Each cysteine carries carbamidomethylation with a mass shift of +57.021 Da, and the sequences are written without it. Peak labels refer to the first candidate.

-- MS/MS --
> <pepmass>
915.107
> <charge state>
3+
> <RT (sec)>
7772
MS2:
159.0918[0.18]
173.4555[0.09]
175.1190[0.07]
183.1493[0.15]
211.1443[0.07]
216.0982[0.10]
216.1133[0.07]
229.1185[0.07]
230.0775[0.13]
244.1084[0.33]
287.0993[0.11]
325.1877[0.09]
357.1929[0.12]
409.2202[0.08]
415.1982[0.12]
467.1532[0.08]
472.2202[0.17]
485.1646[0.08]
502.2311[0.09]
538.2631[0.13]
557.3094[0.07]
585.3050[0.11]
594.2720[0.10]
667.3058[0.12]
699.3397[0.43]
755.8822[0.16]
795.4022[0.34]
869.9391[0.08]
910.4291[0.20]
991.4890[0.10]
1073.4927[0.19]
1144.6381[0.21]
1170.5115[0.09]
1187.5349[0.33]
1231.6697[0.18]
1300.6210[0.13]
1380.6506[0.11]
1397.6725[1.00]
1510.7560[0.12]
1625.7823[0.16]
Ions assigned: 175.1190: y1, 409.2202: y3, 538.2631: y4, 667.3058: y5, 795.4022: y6, 910.4291: y7, 1073.4927: y8, 1187.5349: y9, 594.2720: y9++, 1300.6210: y10, 1397.6725: y11, 699.3397: y11++, 1510.7560: y12, 755.8822: y12++, 1625.7823: y13, 869.9391: y14++, 991.4890: y16++, 216.0982: b3, 1170.5115: y9-NH3, 1380.6506: y11-NH3, 485.1646: b6-NH3, 183.1493: int(LP-CO), 211.1443: int(LP), 216.1133: int(GW-CO), 229.1185: int(LD), 230.0775: int(ND), 244.1084: int(GW), 287.0993: int(GND), 325.1877: int(PIN), 357.1929: int(LGW), 415.1982: int(WLD), 472.2202: int(GWLD), 159.0918: immonium W
First choice: SGAGNDFLGWLDLPINYDKEEFSR
Confidence in the match: almost certain
Modified residues: none
Elemental formula: C124H179N31O40
Backbone bonds with an ion: 15 of 23
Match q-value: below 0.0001
From protein: Glucose-6-phosphate isomerase (pgi, A0AAX3MA45)
Protein positions: 38-61
Observed mass: 2742.299 Da
Order not shown by the fragments: S1-A3, G4-L8, G9-W10, F22-S23

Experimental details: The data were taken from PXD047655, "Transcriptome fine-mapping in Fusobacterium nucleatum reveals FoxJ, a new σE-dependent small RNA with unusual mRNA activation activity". Origin (species): Fusobacterium nucleatum subsp. nucleatum ATCC 23726. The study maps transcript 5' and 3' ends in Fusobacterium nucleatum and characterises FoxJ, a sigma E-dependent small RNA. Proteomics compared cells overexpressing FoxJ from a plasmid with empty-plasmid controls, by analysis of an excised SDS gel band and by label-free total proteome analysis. The sample: strain: ATCC 23726; material: cells; genome: NZ_CP028109.1. Proteins were cut into peptides with trypsin. Instrument = Orbitrap Fusion; fragmentation = HCD.